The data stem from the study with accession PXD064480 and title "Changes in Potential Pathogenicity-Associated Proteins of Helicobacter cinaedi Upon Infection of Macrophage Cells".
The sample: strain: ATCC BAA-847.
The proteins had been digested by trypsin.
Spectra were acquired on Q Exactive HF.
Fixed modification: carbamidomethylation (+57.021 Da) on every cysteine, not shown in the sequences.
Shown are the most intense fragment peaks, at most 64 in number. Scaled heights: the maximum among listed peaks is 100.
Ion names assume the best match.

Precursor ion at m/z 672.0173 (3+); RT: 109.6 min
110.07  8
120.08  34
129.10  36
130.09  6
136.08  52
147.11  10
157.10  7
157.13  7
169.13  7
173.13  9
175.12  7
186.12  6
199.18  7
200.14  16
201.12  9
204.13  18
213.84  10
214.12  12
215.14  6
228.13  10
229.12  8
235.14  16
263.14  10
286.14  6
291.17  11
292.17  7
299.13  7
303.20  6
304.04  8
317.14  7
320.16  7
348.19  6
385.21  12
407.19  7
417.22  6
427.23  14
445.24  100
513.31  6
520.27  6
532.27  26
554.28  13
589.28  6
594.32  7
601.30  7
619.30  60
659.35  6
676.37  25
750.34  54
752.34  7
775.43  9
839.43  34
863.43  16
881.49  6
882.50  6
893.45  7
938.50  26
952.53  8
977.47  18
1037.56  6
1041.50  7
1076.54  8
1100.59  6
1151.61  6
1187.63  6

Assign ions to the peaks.
445.24 is y5; 619.30 is y7; 750.34 is y8; 136.08 is imm(Y); 129.10 is y1-18; 839.43 is b7; 532.27 is y6; 938.50 is b8; 676.37 is b6; 977.47 is y10; 204.13 is y2; 235.14 is int(VY-28); 863.43 is y9; 200.14 is int(NL-28); 427.23 is y5-18; 214.12 is y5-18(2+); 385.21 is int(DLGV); 291.17 is y3; 147.11 is y1; 263.14 is int(VY); 228.13 is int(NL); 201.12 is int(DL-28); 229.12 is int(DL); 1076.54 is y11; 320.16 is int(GVY); 299.13 is int(PGSG); 407.19 is b3; 157.10 is int(GV); 292.17 is b2; 286.14 is int(DLG); 348.19 is y4; 1151.61 is b10; 1037.56 is b9; 130.09 is y1-17; 186.12 is y2-18; 520.27 is b4

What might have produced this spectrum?
YKDLGVYVVNLMSSPGSGK (confidence 99%)

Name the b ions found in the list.
b2, b3, b4, b6, b7, b8, b9 and b10.